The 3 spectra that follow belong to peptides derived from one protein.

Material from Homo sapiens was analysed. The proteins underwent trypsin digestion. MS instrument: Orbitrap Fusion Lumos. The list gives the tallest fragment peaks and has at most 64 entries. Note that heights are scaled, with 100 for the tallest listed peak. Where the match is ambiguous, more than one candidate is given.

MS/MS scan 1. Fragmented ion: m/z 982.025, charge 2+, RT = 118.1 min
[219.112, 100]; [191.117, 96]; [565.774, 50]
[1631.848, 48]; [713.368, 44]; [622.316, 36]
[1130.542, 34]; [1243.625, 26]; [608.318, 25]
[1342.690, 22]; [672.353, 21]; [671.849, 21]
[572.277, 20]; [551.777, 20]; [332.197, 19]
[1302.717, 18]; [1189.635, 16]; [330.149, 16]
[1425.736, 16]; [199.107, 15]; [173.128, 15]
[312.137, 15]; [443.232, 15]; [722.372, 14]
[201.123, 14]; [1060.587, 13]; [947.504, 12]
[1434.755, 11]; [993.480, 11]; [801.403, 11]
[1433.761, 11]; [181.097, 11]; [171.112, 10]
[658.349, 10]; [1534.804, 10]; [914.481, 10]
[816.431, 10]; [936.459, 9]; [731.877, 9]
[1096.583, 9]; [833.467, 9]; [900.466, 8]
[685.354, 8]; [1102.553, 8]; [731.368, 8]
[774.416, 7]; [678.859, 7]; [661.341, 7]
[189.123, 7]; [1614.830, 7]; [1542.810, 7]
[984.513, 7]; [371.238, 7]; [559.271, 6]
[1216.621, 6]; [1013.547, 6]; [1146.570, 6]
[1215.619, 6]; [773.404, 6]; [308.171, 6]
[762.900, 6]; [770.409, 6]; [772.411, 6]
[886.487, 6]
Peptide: AFLPTMLEINHGHIVTVA, near certain, 99%
Ion assignments: 171.112 -> y2-H2O | 189.123 -> y2 | 191.117 -> a2 | 219.112 -> b2 | 308.171 -> internal GHI | 312.137 -> internal PTM-H2O | 330.149 -> internal PTM | 332.197 -> b3 | 443.232 -> internal LPTM | 572.277 -> internal PTMLE | 661.341 -> b6 | 685.354 -> internal PTMLEI | 731.368 -> b13++ | 774.416 -> b7 | 816.431 -> y15++ | 833.467 -> y8 | 947.504 -> y9 | 1060.587 -> y10 | 1189.635 -> y11 | 1302.717 -> y12 | 1433.761 -> y13 | 1434.755 -> y13 iso1 | 1534.804 -> y14 | 1614.830 -> y15-NH3 | 1631.848 -> y15

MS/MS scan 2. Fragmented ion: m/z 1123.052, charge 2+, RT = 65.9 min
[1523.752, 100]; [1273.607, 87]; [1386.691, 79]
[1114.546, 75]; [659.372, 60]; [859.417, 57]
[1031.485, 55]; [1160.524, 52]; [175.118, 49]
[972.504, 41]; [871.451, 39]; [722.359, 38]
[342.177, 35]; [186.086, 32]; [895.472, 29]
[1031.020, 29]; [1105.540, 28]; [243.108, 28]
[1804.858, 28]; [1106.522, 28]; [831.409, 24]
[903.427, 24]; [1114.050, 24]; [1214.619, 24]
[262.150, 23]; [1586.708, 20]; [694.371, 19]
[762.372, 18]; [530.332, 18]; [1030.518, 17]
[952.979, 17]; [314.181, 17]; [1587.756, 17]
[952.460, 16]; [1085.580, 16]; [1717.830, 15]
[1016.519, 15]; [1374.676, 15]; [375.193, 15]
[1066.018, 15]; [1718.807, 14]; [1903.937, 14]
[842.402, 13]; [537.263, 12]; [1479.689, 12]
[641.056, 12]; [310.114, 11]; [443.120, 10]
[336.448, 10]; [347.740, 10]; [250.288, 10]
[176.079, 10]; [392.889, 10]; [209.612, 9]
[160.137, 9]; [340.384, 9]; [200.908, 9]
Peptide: NAGVVSGHHLLEC(+57.02)PDELIER, near certain, 99%
Ion assignments: 175.118 -> y1 | 186.086 -> b2 | 243.108 -> b3 | 314.181 -> a4 | 342.177 -> b4 | 530.332 -> y4 | 659.372 -> y5 | 722.359 -> b8 | 762.372 -> y12++ | 842.402 -> b9-NH3 | 859.417 -> b9 | 871.451 -> y7 | 952.460 -> y16++ | 972.504 -> b10 | 1030.518 -> y18++ | 1031.020 -> y18++ iso1 | 1031.485 -> y8 | 1066.018 -> y19++ | 1085.580 -> b11 | 1114.050 -> parent-H2O++ | 1114.546 -> parent-NH3++ | 1160.524 -> y9 | 1214.619 -> b12 | 1273.607 -> y10 | 1374.676 -> b13 | 1386.691 -> y11 | 1523.752 -> y12 | 1586.708 -> b15 | 1717.830 -> y14 | 1804.858 -> y15 | 1903.937 -> y16

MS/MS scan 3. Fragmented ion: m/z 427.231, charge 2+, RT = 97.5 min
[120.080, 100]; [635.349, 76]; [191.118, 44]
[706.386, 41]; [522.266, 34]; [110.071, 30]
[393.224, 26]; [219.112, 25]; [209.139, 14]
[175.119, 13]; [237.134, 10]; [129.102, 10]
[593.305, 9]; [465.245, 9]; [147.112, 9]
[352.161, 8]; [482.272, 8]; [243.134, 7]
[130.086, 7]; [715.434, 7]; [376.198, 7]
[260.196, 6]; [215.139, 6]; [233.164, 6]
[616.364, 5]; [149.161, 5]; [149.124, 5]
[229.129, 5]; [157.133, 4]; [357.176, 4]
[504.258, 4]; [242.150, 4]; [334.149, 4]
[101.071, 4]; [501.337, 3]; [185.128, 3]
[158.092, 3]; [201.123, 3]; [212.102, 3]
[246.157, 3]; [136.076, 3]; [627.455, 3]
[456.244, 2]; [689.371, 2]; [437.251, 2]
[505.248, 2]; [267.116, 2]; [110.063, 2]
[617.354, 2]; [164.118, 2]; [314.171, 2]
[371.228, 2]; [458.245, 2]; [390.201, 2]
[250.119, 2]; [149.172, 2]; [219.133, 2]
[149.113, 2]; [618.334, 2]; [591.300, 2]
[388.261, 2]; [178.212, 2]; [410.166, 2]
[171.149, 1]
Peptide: FALEFAR, near certain, 99%
Ion assignments: 120.080 -> imm. F | 157.133 -> internal AL-CO | 158.092 -> y1-NH3 | 175.119 -> y1 | 185.128 -> internal AL | 191.118 -> a2 | 215.139 -> internal LE-CO | 219.112 -> b2 | 229.129 -> y2-NH3 | 243.134 -> internal LE | 246.157 -> y2 | 314.171 -> internal ALE | 376.198 -> y3-NH3 | 390.201 -> internal LEF | 393.224 -> y3 | 504.258 -> y4-H2O | 522.266 -> y4 | 635.349 -> y5 | 706.386 -> y6

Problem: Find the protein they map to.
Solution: Retinol dehydrogenase 10 (RDH10, Q8IZV5).

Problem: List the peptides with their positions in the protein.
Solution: FALEFAR (52-58), NAGVVSGHHLLECPDELIER (145-164), AFLPTMLEINHGHIVTVA (179-196).

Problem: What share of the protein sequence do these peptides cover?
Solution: 45 of 341 residues; coverage 13%.